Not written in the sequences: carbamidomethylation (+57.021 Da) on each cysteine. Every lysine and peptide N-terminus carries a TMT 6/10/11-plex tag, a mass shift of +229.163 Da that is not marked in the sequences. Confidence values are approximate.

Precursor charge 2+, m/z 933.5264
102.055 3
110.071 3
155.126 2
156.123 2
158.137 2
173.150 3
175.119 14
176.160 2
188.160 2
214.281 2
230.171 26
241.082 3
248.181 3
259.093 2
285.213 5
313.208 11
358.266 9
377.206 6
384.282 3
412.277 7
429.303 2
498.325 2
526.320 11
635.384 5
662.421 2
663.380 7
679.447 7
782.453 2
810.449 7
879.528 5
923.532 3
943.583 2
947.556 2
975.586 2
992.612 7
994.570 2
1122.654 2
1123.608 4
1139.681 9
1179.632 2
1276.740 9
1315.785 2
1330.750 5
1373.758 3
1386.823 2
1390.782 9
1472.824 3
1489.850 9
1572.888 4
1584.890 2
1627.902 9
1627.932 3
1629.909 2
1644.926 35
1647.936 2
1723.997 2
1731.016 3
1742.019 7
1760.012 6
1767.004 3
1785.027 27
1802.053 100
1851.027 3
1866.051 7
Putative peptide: M[Oxidation]VNHFIAEFKR - 0.99
Mods: oxidation on M1; Precursor error: -0.3 ppm; Matched intensity: 37%; Cleavages seen: 8 of 10; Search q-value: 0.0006; Protein's organism: Homo sapiens; Residues the ladder does not order: A7-E8, F9-K10
Annotated peaks:
230.171 tag ion
175.119 y1
526.320 b3-CH4SO
1276.740 y8
1390.782 y9
1489.850 y10
1139.681 y7
992.612 y6
679.447 y3
663.380 b4-CH4SO
412.277 b2-CH4SO
810.449 b5-CH4SO
1866.051 p
377.206 b1
879.528 y5
1123.608 b8-CH4SO
102.055 immonium E
923.532 b6-CH4SO
1627.932 b10-CH4SO
1472.824 y10-NH3
110.071 immonium H
1373.758 y9-NH3
975.586 y6-NH3
994.570 b7-CH4SO
1122.654 y7-NH3
662.421 y3-NH3

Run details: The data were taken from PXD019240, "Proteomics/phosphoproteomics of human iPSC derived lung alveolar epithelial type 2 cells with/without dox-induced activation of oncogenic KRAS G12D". Taxonomy: Homo sapiens. Sample details: strain: iPSC line with NKX2-1 GFP and SFTPC tdTomato reporters; material: iPSC-derived alveolar epithelial type 2 cells; genotype: doxycycline-inducible KRAS G12D in AAVS1; extract: whole proteome; tmt mix: doxycycline vs vehicle. The protease here was trypsin. MS used: Q Exactive HF-X. Fragment peaks have been charge-reduced to 1+ wherever their charge could be determined.